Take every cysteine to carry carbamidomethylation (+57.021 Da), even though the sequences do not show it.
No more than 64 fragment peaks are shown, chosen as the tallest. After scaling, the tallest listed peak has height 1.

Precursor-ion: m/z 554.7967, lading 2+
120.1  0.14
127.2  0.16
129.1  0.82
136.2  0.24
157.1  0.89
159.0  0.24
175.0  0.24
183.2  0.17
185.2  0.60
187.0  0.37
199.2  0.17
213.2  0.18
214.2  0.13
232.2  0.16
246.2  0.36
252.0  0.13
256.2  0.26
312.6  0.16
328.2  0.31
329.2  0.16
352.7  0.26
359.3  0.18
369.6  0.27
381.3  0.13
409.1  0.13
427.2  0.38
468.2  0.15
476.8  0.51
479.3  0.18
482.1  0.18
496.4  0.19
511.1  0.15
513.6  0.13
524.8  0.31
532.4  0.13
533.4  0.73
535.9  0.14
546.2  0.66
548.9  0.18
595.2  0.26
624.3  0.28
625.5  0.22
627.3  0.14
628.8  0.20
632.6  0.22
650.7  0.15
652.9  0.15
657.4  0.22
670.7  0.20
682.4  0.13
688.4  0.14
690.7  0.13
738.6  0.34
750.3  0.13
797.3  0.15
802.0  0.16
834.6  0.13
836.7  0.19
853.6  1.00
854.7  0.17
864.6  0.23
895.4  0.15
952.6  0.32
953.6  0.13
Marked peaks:
y1: 175.0
y2: 246.2
y3: 359.3
y4: 496.4
y6: 624.3
y7: 738.6
y8: 853.6
y8++: 427.2
y9: 952.6
y9++: 476.8
b1: 157.1
b2: 256.2
b7: 750.3
y4-NH3: 479.3
b4-NH3: 468.2
b6-H2O: 595.2
a1: 129.1
p-H2O++: 546.2
y8 M+1: 854.7
y9 M+1: 953.6
Best candidate: [Carbamyl]-LVDNAGHLAR (0.85)
Calculated monoisotopic mass: 1107.5785 Da | Precursor mass error: +0.3 ppm | Bonds covered: 8 of 9 | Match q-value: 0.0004 | Residues the ladder does not order: A5-G6

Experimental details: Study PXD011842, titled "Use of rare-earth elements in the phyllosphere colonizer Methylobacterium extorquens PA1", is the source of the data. Origin (species): Methylorubrum extorquens PA1. The proteins had been digested by trypsin. Note that the data were acquired on Orbitrap Fusion with HCD fragmentation. Fragment tolerance: 0.5 m/z.